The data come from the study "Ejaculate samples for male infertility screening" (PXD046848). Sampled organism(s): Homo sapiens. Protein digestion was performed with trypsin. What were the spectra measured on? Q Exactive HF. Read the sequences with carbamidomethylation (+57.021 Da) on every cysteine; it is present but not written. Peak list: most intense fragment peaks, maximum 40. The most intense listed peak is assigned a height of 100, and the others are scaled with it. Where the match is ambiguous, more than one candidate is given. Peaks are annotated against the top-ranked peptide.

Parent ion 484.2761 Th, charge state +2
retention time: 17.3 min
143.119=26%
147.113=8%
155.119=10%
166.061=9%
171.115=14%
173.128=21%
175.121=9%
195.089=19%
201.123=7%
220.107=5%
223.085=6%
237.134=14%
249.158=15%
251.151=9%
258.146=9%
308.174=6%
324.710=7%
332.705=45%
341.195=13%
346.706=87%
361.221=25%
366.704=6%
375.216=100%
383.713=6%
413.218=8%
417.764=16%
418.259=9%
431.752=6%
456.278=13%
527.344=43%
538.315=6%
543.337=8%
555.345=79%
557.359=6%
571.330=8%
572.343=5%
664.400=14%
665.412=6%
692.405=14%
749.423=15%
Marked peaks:
y4	413.218
b3	456.278
b4	555.345
b5	692.405
b5(2+)	346.706
b6	749.423
b6(2+)	375.216
y2-18	201.123
y3-18	258.146
b4-17	538.315
b6-17(2+)	366.704
internal GL-28	143.119
internal GL	171.115
internal HG	195.089
internal VH	237.134
internal HGL	308.174
Assignment: RLWVHGLS
Confidence in the match: 98%
Modified residues: none | Chemical formula: C45H70N14O10 | Theoretical neutral mass: 966.5399 Da | Matched intensity: 58% | Cleavages seen: 4 of 7 | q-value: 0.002 | Precursor neutral mass: 966.538 Da | Specificity: one end was not made by the enzyme